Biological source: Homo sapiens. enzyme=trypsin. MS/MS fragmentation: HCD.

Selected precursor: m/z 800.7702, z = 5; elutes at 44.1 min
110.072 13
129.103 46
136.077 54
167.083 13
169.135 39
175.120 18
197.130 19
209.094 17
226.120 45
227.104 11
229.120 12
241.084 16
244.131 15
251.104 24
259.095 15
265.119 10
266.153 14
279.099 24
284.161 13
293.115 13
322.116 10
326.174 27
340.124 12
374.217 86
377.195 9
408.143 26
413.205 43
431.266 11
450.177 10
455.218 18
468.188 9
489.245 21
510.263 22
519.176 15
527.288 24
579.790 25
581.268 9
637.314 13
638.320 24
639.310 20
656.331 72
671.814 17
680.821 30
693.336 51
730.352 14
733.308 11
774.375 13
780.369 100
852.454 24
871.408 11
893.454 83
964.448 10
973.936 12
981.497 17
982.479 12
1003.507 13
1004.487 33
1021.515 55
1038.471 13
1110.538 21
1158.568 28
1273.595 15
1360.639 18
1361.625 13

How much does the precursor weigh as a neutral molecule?
Subtract 1.00728 from the m/z and multiply the result by 5: 3998.815 Da.

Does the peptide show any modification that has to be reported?
Yes. To report: deamidation on N25.

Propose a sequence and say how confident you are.
DKPSVEPVEEYDYEDLKESSNSVSN(+0.98)HQLSGFDQAR 0.98

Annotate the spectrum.
m/z 780.369: y7
m/z 374.217: y3
m/z 893.454: y8
m/z 656.331: b6
m/z 1021.515: y9
m/z 136.077: immonium Y
m/z 693.336: y6
m/z 226.120: b2-H2O
m/z 413.205: internal PSVE
m/z 169.135: internal PV-CO
m/z 1004.487: y9-NH3
m/z 680.821: y12++
m/z 1158.568: y10
m/z 326.174: internal VEP
m/z 408.143: internal EYD
m/z 579.790: y10++
m/z 527.288: b5
m/z 638.320: b6-H2O
m/z 852.454: b8
m/z 279.099: internal YD
m/z 251.104: internal YD-CO
m/z 510.263: b5-NH3
m/z 1110.538: b10
m/z 489.245: y4
m/z 197.130: internal PV
m/z 1360.639: y12
m/z 175.120: y1
m/z 455.218: internal EPVE
m/z 981.497: b9
m/z 671.814: y12-H2O++
m/z 241.084: internal EE-H2O
m/z 244.131: b2
m/z 1273.595: b11
m/z 259.095: internal EE
m/z 266.153: internal PSV-H2O
m/z 730.352: y13++
m/z 1003.507: y9-H2O
m/z 284.161: internal PSV
m/z 110.072: immonium H
m/z 293.115: internal EY
m/z 973.936: y18-NH3++
m/z 229.120: internal VE
m/z 733.308: internal PVEEYD
m/z 227.104: b2-NH3
m/z 871.408: y23+++
m/z 265.119: internal EY-CO
m/z 468.188: internal SN(+0.98)HQ
m/z 377.195: b7++